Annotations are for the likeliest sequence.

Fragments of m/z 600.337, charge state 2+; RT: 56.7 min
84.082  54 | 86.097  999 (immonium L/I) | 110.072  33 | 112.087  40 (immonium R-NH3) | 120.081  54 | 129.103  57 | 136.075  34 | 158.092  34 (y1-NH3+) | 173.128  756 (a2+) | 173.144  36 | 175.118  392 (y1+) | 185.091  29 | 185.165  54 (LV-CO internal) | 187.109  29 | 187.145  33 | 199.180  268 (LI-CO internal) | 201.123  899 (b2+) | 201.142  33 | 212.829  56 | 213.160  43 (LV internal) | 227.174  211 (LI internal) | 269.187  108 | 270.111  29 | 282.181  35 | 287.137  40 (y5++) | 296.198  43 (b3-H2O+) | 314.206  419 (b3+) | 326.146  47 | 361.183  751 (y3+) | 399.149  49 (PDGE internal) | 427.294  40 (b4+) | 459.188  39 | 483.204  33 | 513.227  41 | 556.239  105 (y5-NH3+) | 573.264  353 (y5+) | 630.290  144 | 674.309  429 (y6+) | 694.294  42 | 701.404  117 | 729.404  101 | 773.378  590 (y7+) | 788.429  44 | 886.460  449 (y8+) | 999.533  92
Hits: {"SLILVTPDGER": 0.99}
Theoretical neutral mass: 1198.6558 Da
Observed mass: 1198.659 Da

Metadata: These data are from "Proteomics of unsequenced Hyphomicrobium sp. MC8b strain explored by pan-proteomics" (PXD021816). The sample was prepared from Hyphomicrobium sp. MC8b. Sample conditions: strain: MC8b; material: cells; medium: mineral minimal medium; time: exponential phase; genome: PRJEB40967. The digestion used trypsin. Mass spectrometer used: Q Exactive HF.